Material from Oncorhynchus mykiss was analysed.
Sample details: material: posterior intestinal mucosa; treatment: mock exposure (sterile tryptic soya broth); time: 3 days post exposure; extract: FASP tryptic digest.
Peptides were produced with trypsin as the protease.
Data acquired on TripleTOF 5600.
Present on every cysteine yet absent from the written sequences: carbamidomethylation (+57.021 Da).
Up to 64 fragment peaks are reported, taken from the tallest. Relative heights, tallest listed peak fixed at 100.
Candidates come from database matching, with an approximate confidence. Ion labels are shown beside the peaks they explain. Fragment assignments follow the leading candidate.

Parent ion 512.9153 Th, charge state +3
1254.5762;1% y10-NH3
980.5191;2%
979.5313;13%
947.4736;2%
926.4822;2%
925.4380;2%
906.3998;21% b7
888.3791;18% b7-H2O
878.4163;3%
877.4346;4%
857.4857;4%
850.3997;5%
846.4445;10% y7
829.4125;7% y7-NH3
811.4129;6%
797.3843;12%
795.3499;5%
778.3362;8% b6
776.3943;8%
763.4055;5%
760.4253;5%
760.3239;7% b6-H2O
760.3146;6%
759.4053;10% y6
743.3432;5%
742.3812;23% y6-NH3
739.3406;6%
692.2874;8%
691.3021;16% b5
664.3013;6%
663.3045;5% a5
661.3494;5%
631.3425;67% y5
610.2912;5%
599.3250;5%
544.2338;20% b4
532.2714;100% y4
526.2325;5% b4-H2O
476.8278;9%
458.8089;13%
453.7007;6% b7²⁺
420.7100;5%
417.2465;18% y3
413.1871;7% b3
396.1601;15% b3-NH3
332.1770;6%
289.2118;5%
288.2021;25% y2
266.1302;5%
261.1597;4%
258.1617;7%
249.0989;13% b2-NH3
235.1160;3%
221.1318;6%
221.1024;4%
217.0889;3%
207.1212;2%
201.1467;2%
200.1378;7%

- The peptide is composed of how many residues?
  The peptide has 12 residues.

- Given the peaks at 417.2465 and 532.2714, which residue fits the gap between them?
  Delta = 115.0249; match: aspartate (D) (residue mass 115.0269).

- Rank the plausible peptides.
  QHFMFSQVDELR - 0.98

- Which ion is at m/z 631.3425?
  Ion: y5. m/z: 631.3425. Corresponds to the last 5 residues (VDELR), charge 1+.